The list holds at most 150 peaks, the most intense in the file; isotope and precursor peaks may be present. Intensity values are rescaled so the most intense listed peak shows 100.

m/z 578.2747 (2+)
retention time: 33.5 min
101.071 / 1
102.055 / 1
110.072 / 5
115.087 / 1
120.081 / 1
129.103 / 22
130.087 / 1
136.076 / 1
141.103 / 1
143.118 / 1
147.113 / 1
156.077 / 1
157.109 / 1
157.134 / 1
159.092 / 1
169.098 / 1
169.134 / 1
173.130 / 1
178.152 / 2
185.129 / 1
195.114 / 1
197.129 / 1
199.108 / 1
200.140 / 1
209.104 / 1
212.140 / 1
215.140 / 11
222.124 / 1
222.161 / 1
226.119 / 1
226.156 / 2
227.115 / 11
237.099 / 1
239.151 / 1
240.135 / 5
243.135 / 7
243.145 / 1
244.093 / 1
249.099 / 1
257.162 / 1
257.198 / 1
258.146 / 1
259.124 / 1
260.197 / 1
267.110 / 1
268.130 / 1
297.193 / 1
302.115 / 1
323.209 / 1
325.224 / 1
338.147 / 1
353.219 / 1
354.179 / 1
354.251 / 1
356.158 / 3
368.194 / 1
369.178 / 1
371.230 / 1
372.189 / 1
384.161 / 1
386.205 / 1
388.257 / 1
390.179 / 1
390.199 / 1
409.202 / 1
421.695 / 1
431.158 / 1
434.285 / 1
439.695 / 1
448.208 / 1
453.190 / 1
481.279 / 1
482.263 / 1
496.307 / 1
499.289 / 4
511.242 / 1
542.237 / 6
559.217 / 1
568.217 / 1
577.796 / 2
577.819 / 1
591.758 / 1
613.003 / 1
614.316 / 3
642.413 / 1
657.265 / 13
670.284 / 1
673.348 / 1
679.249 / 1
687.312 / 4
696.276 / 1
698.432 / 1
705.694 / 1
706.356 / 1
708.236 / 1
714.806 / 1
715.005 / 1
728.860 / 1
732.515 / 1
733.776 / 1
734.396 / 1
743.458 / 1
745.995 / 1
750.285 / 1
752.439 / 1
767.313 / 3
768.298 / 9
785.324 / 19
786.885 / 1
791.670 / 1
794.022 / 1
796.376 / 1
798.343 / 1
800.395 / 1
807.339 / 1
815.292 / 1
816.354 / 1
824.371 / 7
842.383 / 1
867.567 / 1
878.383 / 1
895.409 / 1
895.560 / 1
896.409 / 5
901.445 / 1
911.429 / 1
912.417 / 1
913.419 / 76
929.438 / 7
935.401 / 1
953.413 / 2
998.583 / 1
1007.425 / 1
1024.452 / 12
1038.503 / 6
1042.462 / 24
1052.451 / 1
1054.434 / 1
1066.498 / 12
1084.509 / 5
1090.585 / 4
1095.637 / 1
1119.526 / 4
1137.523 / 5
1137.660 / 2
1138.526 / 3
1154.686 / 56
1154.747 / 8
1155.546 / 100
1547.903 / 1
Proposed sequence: LEKQDWEHA (high, 99%)
Molecular formula: C51H74N14O17
Calculated monoisotopic mass: 1154.5356 Da
Backbone bonds with an ion: 8 of 8
Taxon: Homo sapiens
Labelled peaks: y2 at 227.115 | y3 at 356.158 | y4 at 542.237 | y5 at 657.265 | y6 at 785.324 | y7 at 913.419 | y8 at 1042.462 | b2 at 243.135 | b3 at 371.230 | b4 at 499.289 | b5 at 614.316 | b6 at 800.395 | b7 at 929.438 | b8 at 1066.498 | y2-H2O at 209.104 | y3-H2O at 338.147 | y6-H2O at 767.313 | y6-NH3 at 768.298 | y6-H2O^2 at 384.161 | y7-H2O at 895.409 | y7-H2O^2 at 448.208 | y8-H2O at 1024.452 | b3-H2O at 353.219 | b4-H2O at 481.279 | b4-NH3 at 482.263 | b7-H2O at 911.429 | b7-NH3 at 912.417 | a2 at 215.140 | a7 at 901.445 | a8 at 1038.503 | p at 1155.546 | EK-H2O internal at 240.135 | QD internal at 244.093 | EH-H2O internal at 249.099 | KQ internal at 257.162 | EK internal at 258.146 | EH internal at 267.110 | DW internal at 302.115 | EKQ-H2O internal at 368.194 | KQD internal at 372.189 | EKQ internal at 386.205 | DWE internal at 431.158 | WEH internal at 453.190 | QDWE internal at 559.217 | DWEH internal at 568.217 | imm(Q) at 101.071 | imm(E) at 102.055 | imm(H) at 110.072 | imm(W) at 159.092

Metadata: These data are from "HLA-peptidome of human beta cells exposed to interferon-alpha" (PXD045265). The analysed material came from Homo sapiens. Sample details: strain: ECN90 beta-cell line; material: pancreatic beta cells; treatment: interferon-alpha; fraction: odd HPLC fractions pool. Digestion: none; peptides measured without protease treatment. The mass spectrometer used for acquisition was Q Exactive HF.